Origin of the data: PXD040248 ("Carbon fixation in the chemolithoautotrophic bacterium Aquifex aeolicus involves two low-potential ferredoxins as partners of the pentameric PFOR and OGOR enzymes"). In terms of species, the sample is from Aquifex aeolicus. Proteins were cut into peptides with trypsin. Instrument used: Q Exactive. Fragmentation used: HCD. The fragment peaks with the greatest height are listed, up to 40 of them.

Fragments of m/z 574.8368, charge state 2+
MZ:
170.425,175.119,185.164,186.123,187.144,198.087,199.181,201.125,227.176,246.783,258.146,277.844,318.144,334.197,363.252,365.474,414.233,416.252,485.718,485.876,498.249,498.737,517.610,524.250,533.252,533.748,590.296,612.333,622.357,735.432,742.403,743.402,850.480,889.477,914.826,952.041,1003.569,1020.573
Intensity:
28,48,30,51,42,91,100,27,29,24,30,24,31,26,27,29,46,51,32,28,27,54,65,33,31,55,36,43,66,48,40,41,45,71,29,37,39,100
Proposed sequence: KGIDIGGTFIK
Chance of being right: 0.99
Mods: none
Elemental formula: C53H89N13O15
Theoretical neutral mass: 1147.6601 Da
Error: -0.9 ppm
Explained intensity: 28%
Backbone bonds with an ion: 7 of 10
Protein match: Transcriptional regulator (NagC/XylR family) (xylR, O67468)
Location: 3-13
Protein's organism: Aquifex aeolicus
Order not shown by the fragments: G6-T8, I10-K11
Peak labels: 1020.573 y10, 889.477 b9, 622.357 y6, 186.123 b2, 735.432 y7, 414.233 b4, 850.480 y8, 742.403 b8